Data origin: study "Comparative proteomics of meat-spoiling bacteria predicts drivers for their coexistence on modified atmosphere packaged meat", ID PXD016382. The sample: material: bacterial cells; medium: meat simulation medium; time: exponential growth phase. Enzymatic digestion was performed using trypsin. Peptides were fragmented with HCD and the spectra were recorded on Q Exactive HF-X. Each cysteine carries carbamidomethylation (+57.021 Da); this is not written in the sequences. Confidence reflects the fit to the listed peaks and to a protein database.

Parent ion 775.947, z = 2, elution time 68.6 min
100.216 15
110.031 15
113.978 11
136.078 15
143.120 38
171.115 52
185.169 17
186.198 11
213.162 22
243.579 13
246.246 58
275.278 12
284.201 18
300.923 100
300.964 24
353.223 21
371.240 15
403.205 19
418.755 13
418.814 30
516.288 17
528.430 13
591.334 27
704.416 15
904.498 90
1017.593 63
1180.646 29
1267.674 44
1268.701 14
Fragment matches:
y5	591.334
y6	704.416
y8	904.498
y9	1017.593
y10	1180.646
y11	1267.674
b2	171.115
b3	284.201
b4-H2O	353.223
b5-H2O	516.288
a2	143.120
internal VL	213.162
Y immonium	136.078
Peptide call: AVLSYIEAITLAMR - 0.99
Mods: none
Intensity explained: 54%
Backbone bonds with an ion: 7 of 13
Protein: Alpha-ketoacid dehydrogenase subunit beta (CNY62_01965, A0A1D2K762)
Protein positions: 2-15
Observed mass: 1549.879 Da
Residues whose order the peaks leave open: A1-V2, E7-A8, T10-R14